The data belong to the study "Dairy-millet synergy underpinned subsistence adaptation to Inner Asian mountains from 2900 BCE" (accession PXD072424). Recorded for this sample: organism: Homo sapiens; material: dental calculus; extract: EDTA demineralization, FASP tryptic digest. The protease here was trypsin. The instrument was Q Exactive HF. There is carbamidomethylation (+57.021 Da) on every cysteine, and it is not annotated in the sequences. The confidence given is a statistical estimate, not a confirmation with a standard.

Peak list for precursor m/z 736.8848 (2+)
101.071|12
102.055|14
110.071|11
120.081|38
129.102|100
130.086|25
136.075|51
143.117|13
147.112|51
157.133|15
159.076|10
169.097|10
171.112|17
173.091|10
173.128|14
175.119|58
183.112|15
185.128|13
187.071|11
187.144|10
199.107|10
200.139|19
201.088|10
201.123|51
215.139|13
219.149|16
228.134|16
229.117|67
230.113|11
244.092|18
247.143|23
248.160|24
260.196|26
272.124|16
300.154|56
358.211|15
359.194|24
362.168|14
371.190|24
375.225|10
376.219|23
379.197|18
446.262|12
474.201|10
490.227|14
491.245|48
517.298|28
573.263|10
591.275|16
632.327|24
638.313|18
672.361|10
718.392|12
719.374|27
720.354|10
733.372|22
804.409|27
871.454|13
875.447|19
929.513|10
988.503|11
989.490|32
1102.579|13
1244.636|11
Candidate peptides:
  VEAALNAATN(+0.98)AADLK (99%)
Modifications: deamidation on N10; Calculated monoisotopic mass: 1471.7518 Da; Bonds covered: 13 of 14; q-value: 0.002
Fragment annotation: immonium E (102.055) | y1-H2O (129.102) | y1-NH3 (130.086) | y1 (147.112) | a2 (201.123) | b2 (229.117) | y2 (260.196) | internal EAA (272.124) | b3 (300.154) | b4 (371.190) | y3 (375.225) | y4 (446.262) | y5 (517.298) | y6 (632.327) | y7 (733.372) | y8 (804.409) | y9 (875.447) | y10 (989.490) | y11 (1102.579) | y13 (1244.636)